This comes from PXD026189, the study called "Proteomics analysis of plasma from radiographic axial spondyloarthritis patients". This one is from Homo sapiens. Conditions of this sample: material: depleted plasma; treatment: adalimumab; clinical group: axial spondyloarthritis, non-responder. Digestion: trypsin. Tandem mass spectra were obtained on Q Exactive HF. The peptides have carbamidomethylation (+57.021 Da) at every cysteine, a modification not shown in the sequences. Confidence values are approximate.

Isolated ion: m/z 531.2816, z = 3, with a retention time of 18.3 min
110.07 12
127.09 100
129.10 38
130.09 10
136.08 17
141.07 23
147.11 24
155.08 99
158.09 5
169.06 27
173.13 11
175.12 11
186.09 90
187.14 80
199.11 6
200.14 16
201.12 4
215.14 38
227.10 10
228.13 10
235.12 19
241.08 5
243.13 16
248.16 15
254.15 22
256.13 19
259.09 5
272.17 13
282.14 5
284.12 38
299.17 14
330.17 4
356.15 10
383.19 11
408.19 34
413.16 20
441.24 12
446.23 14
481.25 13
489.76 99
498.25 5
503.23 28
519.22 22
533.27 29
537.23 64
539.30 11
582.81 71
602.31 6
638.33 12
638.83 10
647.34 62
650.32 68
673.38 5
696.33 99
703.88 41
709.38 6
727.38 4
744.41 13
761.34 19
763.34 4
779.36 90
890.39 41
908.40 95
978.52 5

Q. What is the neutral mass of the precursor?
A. Neutral mass: 1590.823 Da; formula: (m/z − 1.00728) × 3.

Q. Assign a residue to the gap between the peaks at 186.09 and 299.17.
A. The separation is 113.08, consistent with leucine or isoleucine (L/I) at residue mass 113.08.

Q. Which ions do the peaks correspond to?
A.
  110.07 imm H
  158.09 a_2
  169.06 b_2-NH3
  175.12 y_1
  186.09 b_2
  272.17 y_2
  282.14 b_3-NH3
  299.17 b_3
  330.17 LQ(+0.98)S internal
  441.24 y_8(2+)
  481.25 y_9-NH3(2+)
  489.76 y_9(2+)
  539.30 y_10(2+)
  582.81 y_11(2+)
  638.33 y_12-H2O(2+)
  638.83 y_12-NH3(2+)
  647.34 y_12(2+)
  673.38 y_6
  703.88 y_13(2+)
  727.38 y_7-NH3
  744.41 y_7
  978.52 y_9

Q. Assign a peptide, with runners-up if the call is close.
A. ANLQ(+0.98)SVPHASASRPR [0.99]

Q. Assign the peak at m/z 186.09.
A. Peak m/z 186.09 -> b_2: the first 2 residues (AN), charge 1+.

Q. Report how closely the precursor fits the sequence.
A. With a calculated m/z of 531.2815, the error comes to +0.2 ppm.